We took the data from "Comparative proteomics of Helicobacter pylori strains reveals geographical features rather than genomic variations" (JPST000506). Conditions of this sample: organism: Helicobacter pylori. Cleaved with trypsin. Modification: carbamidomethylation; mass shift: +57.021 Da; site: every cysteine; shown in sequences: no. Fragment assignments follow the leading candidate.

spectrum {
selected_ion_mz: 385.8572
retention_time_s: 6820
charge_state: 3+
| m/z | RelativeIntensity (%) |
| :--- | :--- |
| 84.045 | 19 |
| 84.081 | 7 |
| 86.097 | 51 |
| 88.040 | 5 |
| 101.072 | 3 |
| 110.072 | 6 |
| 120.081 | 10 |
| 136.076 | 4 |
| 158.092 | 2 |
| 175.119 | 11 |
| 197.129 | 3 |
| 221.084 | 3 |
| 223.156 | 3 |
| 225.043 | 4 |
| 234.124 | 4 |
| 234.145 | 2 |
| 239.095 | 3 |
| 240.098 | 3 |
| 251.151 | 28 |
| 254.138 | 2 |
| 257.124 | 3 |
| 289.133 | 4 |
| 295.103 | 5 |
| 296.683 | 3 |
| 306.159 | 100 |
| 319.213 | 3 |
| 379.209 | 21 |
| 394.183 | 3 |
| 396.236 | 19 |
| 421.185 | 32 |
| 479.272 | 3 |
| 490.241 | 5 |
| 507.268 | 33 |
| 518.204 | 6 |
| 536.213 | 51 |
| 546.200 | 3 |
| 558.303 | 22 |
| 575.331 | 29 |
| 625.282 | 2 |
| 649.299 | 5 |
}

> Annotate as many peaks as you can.
y1 +R (175.119), y2 +M (306.159), y3 +D (421.185), y4 +D (536.213), y5 +L (649.299), b2 +LH (251.151), b3 +Q (379.209), b4 +Q (507.268), b4 2+ (254.138), y1-NH3 (158.092), y2-NH3 (289.133), y4-H2O (518.204), b4-NH3 (490.241), a2 (223.156), a4 (479.272), int QQ (257.124), int HQQ (394.183), immonium Q-NH3 (84.045), immonium L/I (86.097), immonium D (88.040), immonium Q (101.072), immonium H (110.072)

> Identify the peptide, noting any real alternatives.
LHQQLDDMR
Confidence: 0.99

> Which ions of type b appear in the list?
b2, b3 and b4.

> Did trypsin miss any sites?
It has none.

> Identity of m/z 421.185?
m/z 421.185 is y3: the last 3 residues (DMR), charge 1+.

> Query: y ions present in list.
y1, y2, y3, y4 and y5.